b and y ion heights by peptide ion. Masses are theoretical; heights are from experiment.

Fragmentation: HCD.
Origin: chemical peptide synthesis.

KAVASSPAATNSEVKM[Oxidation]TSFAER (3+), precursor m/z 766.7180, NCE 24
  175.119,26 y1
  200.139,23 b2
  299.208,38 b3
  370.245,32 b4
  375.199,11 y3
  457.277,16 b5
  493.242,20 y8++
  542.776,24 y9++
  543.283,20 b12++
  544.309,35 b6
  607.804,10 b13++
  609.299,14 y5
  650.814,7 y11++
  710.347,15 y6
  758.359,31 y13++
  793.878,9 y14++
  857.382,26 y7
  877.923,97 y16++
  921.439,53 y17++
  964.955,77 y18++
  985.477,20 y8
  1000.473,100 y19++
  1050.007,73 y20++
  1085.526,84 y21++

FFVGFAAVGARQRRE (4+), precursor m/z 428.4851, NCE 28
  148.060,1 y1
  294.664,1 y4++
  295.144,17 b2
  304.162,3 y2
  348.200,1 y9+++
  371.879,4 y10+++
  394.213,1 b3
  420.902,15 y11+++
  436.744,4 y7++
  439.909,57 y12+++
  451.234,1 b4
  472.932,100 y13+++
  486.278,6 y8++
  521.797,12 y9++
  521.955,16 y14+++
  521.960,16 b14+++
  557.315,26 y10++
  630.850,11 y11++
  659.360,55 y12++
  669.340,1 b6
  708.895,2 y13++

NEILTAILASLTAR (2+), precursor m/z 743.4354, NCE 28
  175.119,8 y1
  244.093,71 b2
  246.156,6 y2
  347.204,16 y3
  357.177,95 b3
  460.288,30 y4
  470.261,22 b4
  547.320,53 y5
  571.309,11 b5
  618.357,68 y6
  642.346,18 b6
  731.441,63 y7
  755.430,18 b7
  844.525,64 y8
  868.514,10 b8
  915.562,53 y9
  939.551,7 b9
  1016.610,100 y10
  1026.583,3 b10
  1129.694,93 y11
  1139.667,2 b11
  1242.778,24 y12

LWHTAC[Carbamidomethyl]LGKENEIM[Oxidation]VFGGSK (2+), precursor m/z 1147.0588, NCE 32
  291.166,22 y3
  348.188,67 y4
  437.230,100 b3
  495.256,92 y5
  538.277,28 b4
  594.325,27 y6
  609.314,20 b5
  741.360,27 y7
  769.345,25 b6
  854.444,25 y8
  882.429,31 b7
  997.477,52 y18++
  1030.490,11 b18++
  1067.546,10 b9
  1097.530,23 y10
  1226.572,22 y11
  1411.689,27 y13
  1439.674,13 b12
  1684.803,13 y15
  1856.888,11 y17

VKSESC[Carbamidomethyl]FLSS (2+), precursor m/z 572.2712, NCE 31
  106.050,27 y1
  193.082,100 y2
  228.171,13 b2
  306.166,5 y3
  315.203,4 b3
  346.158,6 b6++
  419.692,8 b7++
  444.245,5 b4
  453.234,2 y4
  476.234,1 b8++
  519.750,8 b9++
  531.277,5 b5
  691.308,31 b6
  838.376,82 b7
  951.460,50 b8
  1038.492,5 b9
  1044.467,3 y9

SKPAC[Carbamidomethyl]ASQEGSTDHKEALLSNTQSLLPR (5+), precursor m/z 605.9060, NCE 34
  157.097,3 b3++
  175.119,19 y1
  216.134,33 b2
  272.172,35 y2
  272.631,4 b5++
  308.150,3 b6++
  313.187,1 b3
  351.666,3 b7++
  384.224,2 b4
  385.256,34 y3
  407.743,1 y7++
  480.216,1 b9++
  486.209,2 b14+++
  498.340,30 y4
  544.255,5 b5
  585.372,100 y5
  615.292,8 b6
  700.000,2 b20+++
  702.324,4 b7
  713.430,19 y6
  814.478,3 y7
  830.383,4 b8
  911.495,2 y16++
  949.439,2 b18++
  1015.553,3 y9

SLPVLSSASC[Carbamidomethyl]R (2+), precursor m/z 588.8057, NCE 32
  175.119,3 y1
  201.123,9 b2
  298.176,7 b3
  335.150,2 y2
  390.687,1 y7++
  397.245,11 b4
  422.182,5 y3
  488.748,59 y9++
  493.219,9 y4
  510.329,1 b5
  545.290,1 y10++
  580.251,26 y5
  667.283,73 y6
  780.367,100 y7
  879.435,21 y8
  976.488,40 y9

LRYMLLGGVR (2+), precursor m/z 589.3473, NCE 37
  175.119,100 y1
  270.192,20 b2
  388.230,22 y4
  501.314,23 y5
  614.398,27 y6
  745.439,29 y7
  790.464,13 b6
  904.507,31 b8
  908.502,65 y8

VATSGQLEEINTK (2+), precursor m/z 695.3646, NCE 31
  147.113,27 y1
  171.113,100 b2
  248.160,24 y2
  272.160,31 b3
  359.193,4 b4
  362.203,56 y3
  416.214,3 b5
  475.287,40 y4
  487.761,4 y8++
  516.272,4 y9++
  544.273,9 b6
  559.788,7 y10++
  604.330,49 y5
  610.312,23 y11++
  645.830,7 y12++
  657.357,9 b7
  733.373,88 y6
  846.457,98 y7
  915.442,5 b9
  974.515,24 y8
  1031.537,78 y9
  1118.569,63 y10
  1219.616,53 y11
  1290.654,12 y12

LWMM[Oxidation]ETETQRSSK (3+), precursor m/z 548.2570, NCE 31
  147.113,8 y1
  234.145,2 y2
  300.171,21 b2
  468.741,4 y8++
  477.278,1 y4
  533.262,6 y9++
  605.337,4 y5
  606.780,26 y10++
  672.300,100 y11++
  706.384,7 y6
  765.340,37 y12++
  835.427,7 y7
  936.474,8 y8
  1065.517,11 y9
  1212.552,4 y10

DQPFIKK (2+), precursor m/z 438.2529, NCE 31
  147.113,10 y1
  244.093,38 b2
  268.184,1 y4++
  275.208,23 y2
  316.710,11 y5++
  341.146,1 b3
  380.739,1 y6++
  388.292,12 y3
  488.214,1 b4
  535.360,10 y4
  632.413,100 y5